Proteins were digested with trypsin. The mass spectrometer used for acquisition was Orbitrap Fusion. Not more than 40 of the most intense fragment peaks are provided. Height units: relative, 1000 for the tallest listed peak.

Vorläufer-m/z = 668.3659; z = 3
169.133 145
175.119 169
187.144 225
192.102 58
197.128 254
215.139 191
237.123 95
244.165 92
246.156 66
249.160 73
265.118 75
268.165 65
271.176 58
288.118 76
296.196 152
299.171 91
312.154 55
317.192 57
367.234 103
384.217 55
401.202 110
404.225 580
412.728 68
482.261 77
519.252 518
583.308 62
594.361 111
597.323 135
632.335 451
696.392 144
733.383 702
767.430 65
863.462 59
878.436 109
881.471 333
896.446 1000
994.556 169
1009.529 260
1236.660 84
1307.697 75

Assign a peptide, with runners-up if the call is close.
ITADPVVAGGLIYTLDSAAR (high)

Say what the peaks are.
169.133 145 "?"
175.119 169 "y1"
187.144 225 "a2"
192.102 58 "?"
197.128 254 "b2-H2O"
215.139 191 "b2"
237.123 95 "internal YT-CO"
244.165 92 "?"
246.156 66 "y2"
249.160 73 "?"
265.118 75 "internal YT"
268.165 65 "b3-H2O"
271.176 58 "?"
288.118 76 "internal TAD"
296.196 152 "internal PVV"
299.171 91 "internal AGGL"
312.154 55 "internal DPV"
317.192 57 "y3"
367.234 103 "internal PVVA"
384.217 55 "?"
401.202 110 "b4"
404.225 580 "y4"
412.728 68 "?"
482.261 77 "?"
519.252 518 "y5"
583.308 62 "?"
594.361 111 "?"
597.323 135 "b6"
632.335 451 "y6"
696.392 144 "b7"
733.383 702 "y7"
767.430 65 "b8"
863.462 59 "b10-H2O"
878.436 109 "y8-H2O"
881.471 333 "b10"
896.446 1000 "y8"
994.556 169 "b11"
1009.529 260 "y9"
1236.660 84 "y12"
1307.697 75 "y13"

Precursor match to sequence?
Calculated m/z: 668.3651; error: +1.2 ppm.

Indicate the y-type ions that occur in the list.
y1, y2, y3, y4, y5, y6, y7, y8, y9, y12 and y13.

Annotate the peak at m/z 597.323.
Ion b6 is the peak at m/z 597.323: the first 6 residues (ITADPV), charge 1+.

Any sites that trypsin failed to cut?
Missed cleavages: none.